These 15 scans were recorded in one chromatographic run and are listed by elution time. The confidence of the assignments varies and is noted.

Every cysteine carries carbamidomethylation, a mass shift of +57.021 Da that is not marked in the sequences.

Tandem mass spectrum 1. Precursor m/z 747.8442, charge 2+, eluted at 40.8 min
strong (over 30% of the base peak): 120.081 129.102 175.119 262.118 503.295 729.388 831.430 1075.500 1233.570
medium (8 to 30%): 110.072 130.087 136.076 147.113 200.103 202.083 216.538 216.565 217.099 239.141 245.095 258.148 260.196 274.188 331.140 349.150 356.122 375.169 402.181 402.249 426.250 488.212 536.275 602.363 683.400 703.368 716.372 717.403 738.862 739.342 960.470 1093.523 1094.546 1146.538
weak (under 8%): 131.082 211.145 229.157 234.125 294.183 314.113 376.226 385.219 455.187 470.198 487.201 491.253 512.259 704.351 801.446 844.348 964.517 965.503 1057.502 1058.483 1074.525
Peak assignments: 175.12 [y1 +R], 274.19 [y2 +V], 402.25 [y3 +Q], 503.30 [y4 +T], 602.36 [y5 +V], 831.43 [y7 +DN], 960.47 [y8 +E], 1075.50 [y9 +N[Deamidated]], 1146.54 [y10 +A], 1233.57 [y11 +S], 262.12 [b2 +FN], 349.15 [b3 +S], 385.22 [y3-NH3], 1058.48 [y9-NH3], 245.10 [b2-NH3], 331.14 [b3-H2O], 402.18 [b4-H2O], 234.13 [a2], 202.08 [int(NS)], 120.08 [immonium F]
ID: FNSAN[Deamidated]EDNVTQVR
Estimated confidence: very high, 99%
Theoretical neutral mass: 1493.6747 Da
Source protein: Catalase (Cat, P24270)
Protein positions: 432-444

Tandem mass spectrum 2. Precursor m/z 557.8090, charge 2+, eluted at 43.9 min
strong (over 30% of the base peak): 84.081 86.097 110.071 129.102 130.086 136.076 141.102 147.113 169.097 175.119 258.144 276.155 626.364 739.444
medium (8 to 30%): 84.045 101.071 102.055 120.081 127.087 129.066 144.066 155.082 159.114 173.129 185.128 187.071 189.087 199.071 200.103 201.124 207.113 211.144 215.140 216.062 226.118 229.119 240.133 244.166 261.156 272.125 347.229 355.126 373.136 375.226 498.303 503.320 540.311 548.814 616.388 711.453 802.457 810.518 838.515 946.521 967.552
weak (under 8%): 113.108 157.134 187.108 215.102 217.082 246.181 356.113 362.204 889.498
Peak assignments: 147.11 [y1 +K], 246.18 [y2 +V], 347.23 [y3 +T], 503.32 [y5 +GV], 889.50 [y9], 946.52 [y10 +G], 169.10 [b2 +[Delta:H(2)C(2)]-AA], 226.12 [b3 +G], 129.10 [y1-H2O], 130.09 [y1-NH3], 141.10 [a2], 240.13 [int(GVT-H2O)], 258.14 [int(GVT)], 84.05 [immonium E-H2O], 84.08 [immonium K-NH3], 86.10 [immonium L/I], 102.06 [immonium E]
ID: [Delta:H(2)C(2)]-AAGSGELGVTVK
Estimated confidence: high, 85%
Other contenders: another sequence or form, very low, 15%
Theoretical neutral mass: 1113.6030 Da
Source protein: Filamin-B (Flnb, Q80X90)
Protein positions: 481-492

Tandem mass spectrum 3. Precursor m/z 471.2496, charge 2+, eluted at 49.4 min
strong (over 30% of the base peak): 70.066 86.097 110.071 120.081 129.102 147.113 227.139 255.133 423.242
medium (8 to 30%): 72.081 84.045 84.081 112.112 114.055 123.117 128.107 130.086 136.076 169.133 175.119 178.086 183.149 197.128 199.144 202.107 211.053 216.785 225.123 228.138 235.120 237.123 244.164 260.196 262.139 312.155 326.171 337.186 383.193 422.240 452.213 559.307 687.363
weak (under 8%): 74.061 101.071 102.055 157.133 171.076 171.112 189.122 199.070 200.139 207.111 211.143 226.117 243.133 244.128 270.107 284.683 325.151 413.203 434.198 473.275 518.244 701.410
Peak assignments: 147.11 [y1 +K], 262.14 [y2 +D], 559.31 [y5 +SPL], 687.36 [y7 +GA], 255.13 [b2 +[Delta:H(2)C(2)]-ID], 312.16 [b3 +G], 383.19 [b4 +A], 129.10 [y1-H2O], 130.09 [y1-NH3], 244.13 [y2-H2O], 237.12 [b2-H2O], 452.21 [b5-H2O], 112.11 [a1], 227.14 [a2], 183.15 [int(PL-CO)], 211.14 [int(PL)], 326.17 [int(PLD)], 413.20 [int(SPLD)], 70.07 [immonium P], 84.08 [immonium K-NH3], 86.10 [immonium L/I]
ID: [Delta:H(2)C(2)]-IDGASPLDK
Estimated confidence: high, 90%
Theoretical neutral mass: 940.4866 Da
Source protein: Alcohol dehydrogenase 1 (Adh1, P00329)
Protein positions: 161-169

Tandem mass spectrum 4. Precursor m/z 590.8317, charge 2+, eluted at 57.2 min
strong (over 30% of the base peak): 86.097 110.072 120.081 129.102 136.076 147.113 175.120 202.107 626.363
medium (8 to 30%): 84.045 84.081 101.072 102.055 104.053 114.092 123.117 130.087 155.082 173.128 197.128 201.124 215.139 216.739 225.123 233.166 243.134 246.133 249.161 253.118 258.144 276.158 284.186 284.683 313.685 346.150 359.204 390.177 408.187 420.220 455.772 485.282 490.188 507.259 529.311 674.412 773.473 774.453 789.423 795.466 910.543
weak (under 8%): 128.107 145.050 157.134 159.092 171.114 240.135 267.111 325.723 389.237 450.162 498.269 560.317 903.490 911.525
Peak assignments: 147.11 [y1 +K], 276.16 [y2 +E], 389.24 [y3 +L], 674.41 [y6 +VSV], 773.47 [y7 +V], 910.54 [y8 +H], 455.77 [y8++], 408.19 [b3 +[Acetyl]-VEH], 507.26 [b4 +V], 129.10 [y1-H2O], 130.09 [y1-NH3], 258.14 [y2-H2O], 253.12 [b2-H2O], 390.18 [b3-H2O], 114.09 [a1], 243.13 [a2], 84.05 [immonium E-H2O], 84.08 [immonium K-NH3], 86.10 [immonium L/I], 102.06 [immonium E], 110.07 [immonium H]
ID: [Acetyl]-VEHVVSVLEK
Estimated confidence: moderate, 75%
Other contenders: another sequence or form, very low, 25%

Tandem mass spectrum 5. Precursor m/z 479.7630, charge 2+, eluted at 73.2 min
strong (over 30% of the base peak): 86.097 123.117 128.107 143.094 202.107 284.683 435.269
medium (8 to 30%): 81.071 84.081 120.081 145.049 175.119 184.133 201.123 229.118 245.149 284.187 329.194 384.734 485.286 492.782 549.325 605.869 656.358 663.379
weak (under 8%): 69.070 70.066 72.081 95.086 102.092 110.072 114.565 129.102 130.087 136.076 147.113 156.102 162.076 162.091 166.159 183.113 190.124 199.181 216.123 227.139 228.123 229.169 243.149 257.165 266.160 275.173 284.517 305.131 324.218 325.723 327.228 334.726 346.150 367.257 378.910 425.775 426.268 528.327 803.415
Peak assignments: no assignments
ID: no peptide assigned

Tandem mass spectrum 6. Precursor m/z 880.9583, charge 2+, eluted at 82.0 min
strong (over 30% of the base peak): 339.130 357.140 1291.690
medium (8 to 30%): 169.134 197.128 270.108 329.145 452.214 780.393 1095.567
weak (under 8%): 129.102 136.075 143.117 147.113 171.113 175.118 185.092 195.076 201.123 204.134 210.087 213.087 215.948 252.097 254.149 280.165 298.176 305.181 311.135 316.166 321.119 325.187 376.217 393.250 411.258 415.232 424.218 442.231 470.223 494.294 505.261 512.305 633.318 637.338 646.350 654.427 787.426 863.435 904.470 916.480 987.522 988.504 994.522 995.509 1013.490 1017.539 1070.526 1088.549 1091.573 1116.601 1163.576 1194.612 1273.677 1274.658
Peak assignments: 147.11 [y1 +K], 204.13 [y2 +G], 305.18 [y3 +T], 376.22 [y4 +A], 505.26 [y5 +E], 633.32 [y6 +Q], 780.39 [y7 +F], 994.52 [y9 +LT], 1095.57 [y10 +T], 1291.69 [y12 +PV], 646.35 [y12++], 213.09 [b2 +[Delta:H(2)C(2)]-EG], 270.11 [b3 +G], 357.14 [b4 +S], 470.22 [b5 +I], 129.10 [y1-H2O], 1273.68 [y12-H2O], 1274.66 [y12-NH3], 637.34 [y12-H2O++], 195.08 [b2-H2O], 252.10 [b3-H2O], 339.13 [b4-H2O], 452.21 [b5-H2O], 185.09 [a2], 329.15 [a4], 442.23 [a5], 169.13 [int(PV-CO)], 197.13 [int(PV)], 201.12 [int(SI)], 280.17 [int(SIP-H2O)], 298.18 [int(SIP)], 411.26 [int(IPVT)], 512.31 [int(PVTLT)]
ID: [Delta:H(2)C(2)]-EGGSIPVTLTFQEATGK
Estimated confidence: high, 90%
Theoretical neutral mass: 1759.8992 Da
Source protein: Cytosolic non-specific dipeptidase (Cndp2, Q9D1A2)
Protein positions: 414-430

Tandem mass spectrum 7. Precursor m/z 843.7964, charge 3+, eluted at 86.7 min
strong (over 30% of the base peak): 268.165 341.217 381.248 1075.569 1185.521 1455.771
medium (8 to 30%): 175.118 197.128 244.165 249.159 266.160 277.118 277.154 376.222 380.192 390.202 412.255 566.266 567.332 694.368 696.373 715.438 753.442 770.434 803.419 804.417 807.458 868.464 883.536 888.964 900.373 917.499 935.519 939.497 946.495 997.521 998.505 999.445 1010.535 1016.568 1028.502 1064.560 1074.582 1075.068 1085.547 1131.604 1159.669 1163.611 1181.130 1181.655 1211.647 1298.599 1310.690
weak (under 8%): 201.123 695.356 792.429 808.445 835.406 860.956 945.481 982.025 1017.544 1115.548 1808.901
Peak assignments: 244.17 [y2 +PK], 341.22 [y3 +P], 412.26 [y4 +A], 753.44 [y7 +IEV], 868.46 [y8 +D], 997.52 [y9 +E], 1211.65 [y11 +TI], 1455.77 [y13 +PF], 792.43 [y14++ +K], 860.96 [y15++ +H], 917.50 [y16++ +L], 982.03 [y17++ +E], 1075.07 [y18++ +W], 1131.60 [y19++ +L], 1181.13 [y20++ +V], 268.17 [b3 +[Delta:H(2)C(2)]-AAV], 381.25 [b4 +L], 567.33 [b5 +W], 696.37 [b6 +E], 888.96 [b15++], 266.16 [int(HK)], 380.19 [int(ELH)], 566.27 [int(WELH)], 1075.57 [y18++ 13C]
ID: [Delta:H(2)C(2)]-AAVLWELHKPFTIEDIEVAPPK
Estimated confidence: high, 85%
Other contenders: another sequence or form, very low, 15%
Theoretical neutral mass: 2528.3679 Da
Source protein: Alcohol dehydrogenase 1 (Adh1, P00329)
Protein positions: 12-33

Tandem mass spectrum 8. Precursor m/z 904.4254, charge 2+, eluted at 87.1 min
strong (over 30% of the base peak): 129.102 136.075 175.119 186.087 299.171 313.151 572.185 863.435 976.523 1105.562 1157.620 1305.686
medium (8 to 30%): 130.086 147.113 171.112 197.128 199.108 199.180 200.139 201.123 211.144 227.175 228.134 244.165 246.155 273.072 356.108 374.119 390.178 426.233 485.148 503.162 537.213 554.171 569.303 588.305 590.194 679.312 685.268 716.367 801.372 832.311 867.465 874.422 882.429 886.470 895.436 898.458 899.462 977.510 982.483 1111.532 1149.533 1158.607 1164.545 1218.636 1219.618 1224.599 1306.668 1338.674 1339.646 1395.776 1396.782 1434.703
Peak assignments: 175.12 [y1 +R], 246.16 [y2 +A], 588.31 [y5 +NEV], 716.37 [y6 +Q], 863.44 [y7 +F], 976.52 [y8 +I], 1105.56 [y9 +E], 1218.64 [y10 +L], 1305.69 [y11 +S], 273.07 [b2 +[Acetyl]-DD], 374.12 [b3 +T], 503.16 [b4 +E], 590.19 [b5 +S], 832.31 [b7 +LE], 356.11 [b3-H2O], 485.15 [b4-H2O], 572.19 [b5-H2O], 685.27 [b6-H2O], 390.18 [int(FQN)]
ID: [Acetyl]-DDTESLEIFQNEVAR
Estimated confidence: moderate, 80%
Other contenders: another sequence or form, very low, 20%

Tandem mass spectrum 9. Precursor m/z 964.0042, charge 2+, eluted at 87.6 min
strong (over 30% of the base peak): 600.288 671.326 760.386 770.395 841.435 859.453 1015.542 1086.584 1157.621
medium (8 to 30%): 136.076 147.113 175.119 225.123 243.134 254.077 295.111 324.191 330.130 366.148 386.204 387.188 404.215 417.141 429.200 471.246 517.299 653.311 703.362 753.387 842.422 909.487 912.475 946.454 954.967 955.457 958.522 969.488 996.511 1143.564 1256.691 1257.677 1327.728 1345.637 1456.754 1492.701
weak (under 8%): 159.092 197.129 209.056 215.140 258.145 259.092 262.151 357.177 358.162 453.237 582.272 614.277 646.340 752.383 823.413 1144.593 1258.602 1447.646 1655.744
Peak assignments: 147.11 [y1 +K], 404.22 [y3 +QE], 517.30 [y4 +I], 646.34 [y5 +E], 703.36 [y6 +G], 760.39 [y7 +G], 859.45 [y8 +V], 958.52 [y9 +V], 1015.54 [y10 +G], 1086.58 [y11 +A], 1157.62 [y12 +A], 1256.69 [y13 +V], 1327.73 [y14 +A], 1456.75 [y15 +E], 243.13 [b2 +[Acetyl]-LS], 471.25 [b4 +VE], 600.29 [b5 +E], 671.33 [b6 +A], 770.40 [b7 +V], 841.44 [b8 +A], 912.48 [b9 +A], 969.49 [b10 +G], 258.15 [y2-H2O], 386.20 [y3-H2O], 387.19 [y3-NH3], 842.42 [y8-NH3], 225.12 [b2-H2O], 324.19 [b3-H2O], 453.24 [b4-H2O], 653.31 [b6-H2O], 752.38 [b7-H2O], 823.41 [b8-H2O], 215.14 [a2], 259.09 [int(EE)], 330.13 [int(EEA)], 357.18 [int(GGEI)], 358.16 [int(VEE)], 429.20 [int(VEEA)]
ID: [Acetyl]-LSVEEAVAAGVVGGEIQEK
Estimated confidence: moderate, 75%
Other contenders: another sequence or form, very low, 25%

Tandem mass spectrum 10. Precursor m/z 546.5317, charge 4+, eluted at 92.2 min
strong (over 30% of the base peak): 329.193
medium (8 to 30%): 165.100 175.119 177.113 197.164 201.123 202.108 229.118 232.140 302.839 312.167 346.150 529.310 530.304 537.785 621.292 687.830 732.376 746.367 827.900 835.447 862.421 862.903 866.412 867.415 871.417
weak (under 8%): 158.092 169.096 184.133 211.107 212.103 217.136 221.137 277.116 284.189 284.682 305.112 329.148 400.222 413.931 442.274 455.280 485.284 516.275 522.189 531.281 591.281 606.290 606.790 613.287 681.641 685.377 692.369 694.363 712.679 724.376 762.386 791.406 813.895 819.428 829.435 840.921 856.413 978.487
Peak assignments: 175.12 [y1 +R], 232.14 [y2 +G], 329.19 [y3 +P], 165.10 [y3++], 442.27 [y4 +I], 529.31 [y5 +S], 692.37 [y6 +Y], 621.29 [y11++], 229.12 [b2 +DL], 829.44 [b7], 746.37 [b13++], 827.90 [b14++ +Y], 871.42 [b15++ +S], 158.09 [y1-NH3], 312.17 [y3-NH3], 211.11 [b2-H2O], 687.83 [b12-H2O++], 862.42 [b15-H2O++], 862.90 [b15-NH3++], 201.12 [a2]
ID: DLDKPFLLPVESVYSIPGR + a calcium ion in place of two protons (+37.947 Da) (site open)
Estimated confidence: high, 90%
Source protein: Elongation factor Tu, mitochondrial (Tufm, Q8BFR5)
Protein positions: 253-271

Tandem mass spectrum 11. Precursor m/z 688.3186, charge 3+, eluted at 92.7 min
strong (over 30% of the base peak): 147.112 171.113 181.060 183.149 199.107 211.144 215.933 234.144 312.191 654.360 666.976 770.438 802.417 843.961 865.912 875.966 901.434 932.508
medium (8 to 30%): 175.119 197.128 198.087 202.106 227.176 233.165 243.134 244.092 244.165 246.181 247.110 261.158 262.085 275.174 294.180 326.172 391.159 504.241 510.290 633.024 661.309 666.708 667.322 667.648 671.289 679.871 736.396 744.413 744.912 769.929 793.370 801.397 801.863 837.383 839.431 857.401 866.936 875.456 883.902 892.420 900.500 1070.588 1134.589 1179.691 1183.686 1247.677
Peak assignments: no assignments
ID: unidentified

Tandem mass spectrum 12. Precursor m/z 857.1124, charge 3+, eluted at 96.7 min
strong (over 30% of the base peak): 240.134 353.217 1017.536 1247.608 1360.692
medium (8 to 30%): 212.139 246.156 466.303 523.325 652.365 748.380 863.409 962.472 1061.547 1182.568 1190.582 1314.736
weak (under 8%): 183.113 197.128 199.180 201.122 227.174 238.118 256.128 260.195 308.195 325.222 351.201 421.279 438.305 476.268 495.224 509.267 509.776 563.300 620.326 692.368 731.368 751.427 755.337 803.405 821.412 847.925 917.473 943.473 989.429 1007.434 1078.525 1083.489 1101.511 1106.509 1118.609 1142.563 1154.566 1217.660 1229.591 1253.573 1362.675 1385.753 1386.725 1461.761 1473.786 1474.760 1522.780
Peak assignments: 1118.61 [y9], 1217.66 [y10 +V], 1314.74 [y11 +P], 1017.54 [y18++], 1007.43 [b9], 1106.51 [b10 +V], 1253.57 [b11 +F], 989.43 [b9-H2O], 495.22 [b9-H2O++]
ID: REFTGSQNSVFPVFDNLLLLDR isolated at M+2
Estimated confidence: low, 40%
Other contenders: another sequence or form, low, 60%

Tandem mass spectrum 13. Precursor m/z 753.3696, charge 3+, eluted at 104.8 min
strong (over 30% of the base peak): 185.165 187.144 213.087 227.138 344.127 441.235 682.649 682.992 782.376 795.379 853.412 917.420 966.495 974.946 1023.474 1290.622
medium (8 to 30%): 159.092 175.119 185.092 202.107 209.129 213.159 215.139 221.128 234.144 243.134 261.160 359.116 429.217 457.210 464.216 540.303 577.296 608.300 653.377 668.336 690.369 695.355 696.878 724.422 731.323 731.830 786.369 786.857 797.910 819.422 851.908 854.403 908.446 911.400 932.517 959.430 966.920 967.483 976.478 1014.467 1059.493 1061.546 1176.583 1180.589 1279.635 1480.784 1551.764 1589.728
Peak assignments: no assignments
ID: unidentified

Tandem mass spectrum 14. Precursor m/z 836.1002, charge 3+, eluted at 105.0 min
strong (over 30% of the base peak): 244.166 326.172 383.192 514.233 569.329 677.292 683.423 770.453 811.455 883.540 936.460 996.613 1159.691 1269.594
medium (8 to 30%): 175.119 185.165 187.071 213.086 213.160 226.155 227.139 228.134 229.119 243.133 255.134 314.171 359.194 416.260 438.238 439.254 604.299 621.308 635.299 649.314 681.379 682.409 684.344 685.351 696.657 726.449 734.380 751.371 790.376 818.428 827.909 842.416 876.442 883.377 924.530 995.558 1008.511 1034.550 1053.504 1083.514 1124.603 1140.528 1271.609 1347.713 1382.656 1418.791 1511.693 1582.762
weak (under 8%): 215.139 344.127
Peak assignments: 244.17 [y2 +PK], 359.19 [y3 +D], 569.33 [y5 +PI], 682.41 [y6 +L], 811.46 [y7 +E], 924.53 [y8 +I], 995.56 [y9 +A], 1124.60 [y10 +E], 604.30 [b4], 751.37 [b5 +F], 936.46 [b7 +GQ], 1083.51 [b8 +F], 1140.53 [b9 +G], 1269.59 [b10 +E], 635.30 [b10++], 1382.66 [b11 +I], 1511.69 [b12 +E], 1582.76 [b13 +A], 226.16 [y2-H2O], 227.14 [y2-NH3], 790.38 [b6-H2O], 314.17 [int(IEA)], 439.25 [int(LPID)]
ID: [Acetyl]-IREYFGQFGEIEAIELPIDPK
Estimated confidence: very low, 30%
Other contenders: another sequence or form, moderate, 70%

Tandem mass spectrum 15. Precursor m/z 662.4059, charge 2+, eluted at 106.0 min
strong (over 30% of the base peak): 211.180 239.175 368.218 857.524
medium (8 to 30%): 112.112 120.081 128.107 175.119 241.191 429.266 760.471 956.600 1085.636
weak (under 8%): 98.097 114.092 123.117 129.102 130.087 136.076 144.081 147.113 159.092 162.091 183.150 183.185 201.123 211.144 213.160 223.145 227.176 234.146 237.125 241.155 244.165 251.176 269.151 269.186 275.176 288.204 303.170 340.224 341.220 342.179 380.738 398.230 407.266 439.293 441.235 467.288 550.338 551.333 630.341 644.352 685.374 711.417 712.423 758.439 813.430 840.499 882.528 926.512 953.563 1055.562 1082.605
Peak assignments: 175.12 [y1 +R], 288.20 [y2 +L], 550.34 [y4 +VY], 760.47 [y6 +PI], 380.74 [y6++], 857.52 [y7 +P], 429.27 [y7++], 956.60 [y8 +V], 1085.64 [y9 +E], 239.18 [b2 +[Delta:H(2)C(2)]-VL], 368.22 [b3 +E], 467.29 [b4 +V], 840.50 [y7-NH3], 98.10 [a1], 211.18 [a2], 340.22 [a3], 439.29 [a4], 183.15 [int(PI-CO)], 211.14 [int(PI)], 213.16 [int(IV)], 407.27 [int(VPPI)], 136.08 [immonium Y]
ID: [Delta:H(2)C(2)]-VLEVPPIVYLR
Estimated confidence: high, 85%
Other contenders: another sequence or form, very low, 15%
Theoretical neutral mass: 1322.7962 Da
Source protein: Cytosolic acyl coenzyme A thioester hydrolase (Acot7, Q91V12)
Protein positions: 174-184

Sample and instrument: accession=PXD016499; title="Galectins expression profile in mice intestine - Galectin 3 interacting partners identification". The material is from Mus musculus. Jejunum enterocyte lysates (Triton X-100/NP40); lactose-agarose pull-down with on-bead trypsin/LysC digestion, or Gal3-His Ni-NTA pull-down, SDS-PAGE band, in-gel digestion, StageTip desalting; nanoLC-MS/MS on Q Exactive HF-X or Orbitrap Fusion. The sample: strain: C57BL/6; material: jejunum enterocytes. Enzymatic digestion was performed using trypsin. MS/MS fragmentation: HCD.